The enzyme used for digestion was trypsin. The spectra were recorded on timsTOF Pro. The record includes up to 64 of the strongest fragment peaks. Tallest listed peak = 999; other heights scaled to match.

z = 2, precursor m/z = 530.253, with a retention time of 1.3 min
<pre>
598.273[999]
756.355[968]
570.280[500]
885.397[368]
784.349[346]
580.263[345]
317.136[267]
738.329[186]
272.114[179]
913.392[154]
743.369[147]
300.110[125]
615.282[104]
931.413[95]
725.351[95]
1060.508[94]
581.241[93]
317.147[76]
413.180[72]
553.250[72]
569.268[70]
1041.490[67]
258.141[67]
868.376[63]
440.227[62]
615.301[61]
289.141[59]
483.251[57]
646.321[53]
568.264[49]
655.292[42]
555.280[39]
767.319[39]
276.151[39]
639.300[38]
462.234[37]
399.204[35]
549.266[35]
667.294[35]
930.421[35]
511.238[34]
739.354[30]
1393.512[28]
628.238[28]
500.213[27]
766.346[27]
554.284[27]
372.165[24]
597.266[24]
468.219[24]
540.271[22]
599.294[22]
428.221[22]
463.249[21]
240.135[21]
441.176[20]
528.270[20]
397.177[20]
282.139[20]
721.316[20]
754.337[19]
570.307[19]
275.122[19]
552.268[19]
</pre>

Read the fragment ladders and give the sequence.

Since the precursor at m/z 530.253 has charge 2+, its neutral mass is 1058.491 Da.

From a start of water plus a proton (19.018), the y ions read from the C-terminal end:
y2 276.151: +257.133 = a gap that may be A + W, or E + K, or R + T (this step gives no order)
y3 462.234: +186.083 = W
y4 549.266: +87.032 = S
y5 646.321: +97.055 = P
y6 743.369: +97.048 = P
Gap between the last y ion and the whole peptide (MH+): 316.13 = a gap that may be C(+57.02) + R (this step gives no order)

With a proton (1.007) as the starting point, the b ladder from the N-terminus reads:
b2 317.136: +316.129 = a gap that may be C(+57.02) + R (this step gives no order)
b4 511.238: +194.102 = tentatively P + P
b5 598.273: +87.035 = S
b6 784.349: +186.076 = W
b7 913.392: +129.043 = E
Last b -> MH+ - H2O (whole peptide): 128.10 = K

Together the steps give [316.129 Da]PPSWEK, with each open stretch written as its mass.

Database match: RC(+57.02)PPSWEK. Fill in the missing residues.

316.129 = RC(+57.02) (calculated 316.132)
Total: 1058.497 Da calculated, 1058.491 Da from the precursor.

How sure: very strong
Fragment annotation: 276.151 -> y2, 462.234 -> y3, 549.266 -> y4, 646.321 -> y5, 743.369 -> y6, 317.136 -> b2, 511.238 -> b4, 598.273 -> b5, 784.349 -> b6, 913.392 -> b7, 258.141 -> y2-H2O, 725.351 -> y6-H2O, 885.397 -> y7-H2O, 300.110 -> b2-NH3, 580.263 -> b5-H2O, 581.241 -> b5-NH3, 766.346 -> b6-H2O, 767.319 -> b6-NH3, 289.141 -> a2, 570.280 -> a5, 756.355 -> a6, 468.219 -> int(PPSW), 500.213 -> int(PSWE), 597.266 -> int(PPSWE)